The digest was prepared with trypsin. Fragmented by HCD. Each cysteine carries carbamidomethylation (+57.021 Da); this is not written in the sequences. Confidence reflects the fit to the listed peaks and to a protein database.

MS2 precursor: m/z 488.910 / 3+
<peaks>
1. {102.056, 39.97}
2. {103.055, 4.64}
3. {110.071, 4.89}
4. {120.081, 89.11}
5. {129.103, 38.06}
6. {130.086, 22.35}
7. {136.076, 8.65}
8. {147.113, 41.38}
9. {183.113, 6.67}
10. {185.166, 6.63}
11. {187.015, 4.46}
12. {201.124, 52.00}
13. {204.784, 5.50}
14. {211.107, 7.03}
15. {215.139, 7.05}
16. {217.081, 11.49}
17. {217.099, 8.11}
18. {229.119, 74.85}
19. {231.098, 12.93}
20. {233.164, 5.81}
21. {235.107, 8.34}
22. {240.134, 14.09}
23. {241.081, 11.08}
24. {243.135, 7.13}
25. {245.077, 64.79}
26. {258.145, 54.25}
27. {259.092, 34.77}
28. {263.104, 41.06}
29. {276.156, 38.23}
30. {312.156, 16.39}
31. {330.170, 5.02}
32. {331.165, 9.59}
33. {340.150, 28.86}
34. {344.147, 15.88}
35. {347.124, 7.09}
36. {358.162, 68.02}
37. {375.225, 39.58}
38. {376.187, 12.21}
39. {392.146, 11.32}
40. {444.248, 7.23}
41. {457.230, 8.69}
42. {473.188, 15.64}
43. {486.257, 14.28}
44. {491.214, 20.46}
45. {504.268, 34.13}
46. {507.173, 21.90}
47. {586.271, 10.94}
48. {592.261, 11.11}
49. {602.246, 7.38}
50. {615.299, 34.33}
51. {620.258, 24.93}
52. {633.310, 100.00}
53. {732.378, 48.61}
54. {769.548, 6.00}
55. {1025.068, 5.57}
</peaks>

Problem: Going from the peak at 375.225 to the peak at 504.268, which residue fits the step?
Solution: The match is glutamate (E): gap 129.043, residue mass 129.043.

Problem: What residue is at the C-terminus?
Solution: K, lysine.

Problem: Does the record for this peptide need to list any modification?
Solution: No, none.

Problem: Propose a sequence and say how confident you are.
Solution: FDIDELVEEVEK
P(correct): 99%
Alternatives: nothing close

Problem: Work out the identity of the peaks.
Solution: 147.113 (y1) | 276.156 (y2) | 375.225 (y3) | 504.268 (y4) | 633.310 (y5) | 732.378 (y6) | 263.104 (b2) | 376.187 (b3) | 491.214 (b4) | 620.258 (b5) | 129.103 (y1-H2O) | 130.086 (y1-NH3) | 258.145 (y2-H2O) | 486.257 (y4-H2O) | 615.299 (y5-H2O) | 602.246 (b5-H2O) | 235.107 (a2) | 592.261 (a5) | 201.124 (internal-DI-CO) | 215.139 (internal-EL-CO) | 217.081 (internal-DE-CO) | 229.119 (internal-DI) | 231.098 (internal-EE-CO) | 241.081 (internal-EE-H2O) | 243.135 (internal-EL) | 245.077 (internal-DE) | 259.092 (internal-EE) | 340.150 (internal-IDE-H2O) | 344.147 (internal-DID) | 358.162 (internal-IDE) | 457.230 (internal-DELV) | 473.188 (internal-DIDE) | 102.056 (imm(E)) | 120.081 (imm(F))

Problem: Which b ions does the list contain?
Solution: b2, b3, b4 and b5.

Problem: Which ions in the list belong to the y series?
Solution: y1, y2, y3, y4, y5 and y6.